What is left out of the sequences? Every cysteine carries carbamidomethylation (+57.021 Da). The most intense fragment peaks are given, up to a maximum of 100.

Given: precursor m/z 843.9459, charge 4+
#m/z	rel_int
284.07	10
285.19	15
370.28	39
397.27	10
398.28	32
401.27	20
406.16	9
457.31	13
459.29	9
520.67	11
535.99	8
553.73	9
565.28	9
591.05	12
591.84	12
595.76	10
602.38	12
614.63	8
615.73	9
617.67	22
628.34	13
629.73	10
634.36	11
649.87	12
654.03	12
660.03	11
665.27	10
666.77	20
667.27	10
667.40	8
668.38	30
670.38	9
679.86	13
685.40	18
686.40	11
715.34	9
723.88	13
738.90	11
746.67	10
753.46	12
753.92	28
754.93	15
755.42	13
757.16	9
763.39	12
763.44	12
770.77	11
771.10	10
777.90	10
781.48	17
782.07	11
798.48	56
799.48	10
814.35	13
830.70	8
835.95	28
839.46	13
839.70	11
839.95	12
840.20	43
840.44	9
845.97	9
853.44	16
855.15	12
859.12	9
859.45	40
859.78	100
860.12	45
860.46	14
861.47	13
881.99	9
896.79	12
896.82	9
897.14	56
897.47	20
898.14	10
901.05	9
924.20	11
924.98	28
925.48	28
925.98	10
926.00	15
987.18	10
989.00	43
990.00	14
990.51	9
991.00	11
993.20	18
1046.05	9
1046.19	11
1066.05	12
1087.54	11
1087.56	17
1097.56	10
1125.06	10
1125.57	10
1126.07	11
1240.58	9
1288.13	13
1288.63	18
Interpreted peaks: b3 (285.19); a4 (370.28); b4 (398.28); b7-H2O (667.40); b7-NH3 (668.38); b7 (685.40); b8-NH3 (781.48); b8 (798.48); b8 M+1 (799.48); p-H2O^4 (839.70); y24^3 (859.45); y16^2 (860.12); y25^3 (897.14); y17^2 or b18-H2O^2 (924.98); y18^2 (989.00); b11 (1125.57); y24^2 (1288.13)
Call: LGNLSTVLPTEGTLQENVSEASKEVSEKAKTL (0.90)
PTMs: none; Chemical formula: C144H246N38O54; Precursor error: -3.8 ppm; Share of listed intensity explained: 29%; Organism: Homo sapiens; Measured neutral mass: 3371.754 Da

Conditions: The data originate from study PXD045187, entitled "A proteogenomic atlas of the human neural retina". Species: Homo sapiens. Retina homogenised, reduced/alkylated, in-solution digestion with trypsin, chymotrypsin or LysC+AspN; Evosep One C18 (30 samples/day), timsTOF Pro 2, positive mode dda-PASEF. The protein sample was treated with chymotrypsin for digestion. The instrument used was timsTOF Pro 2. Low-resolution MS/MS; allow 0.5 m/z on fragment masses.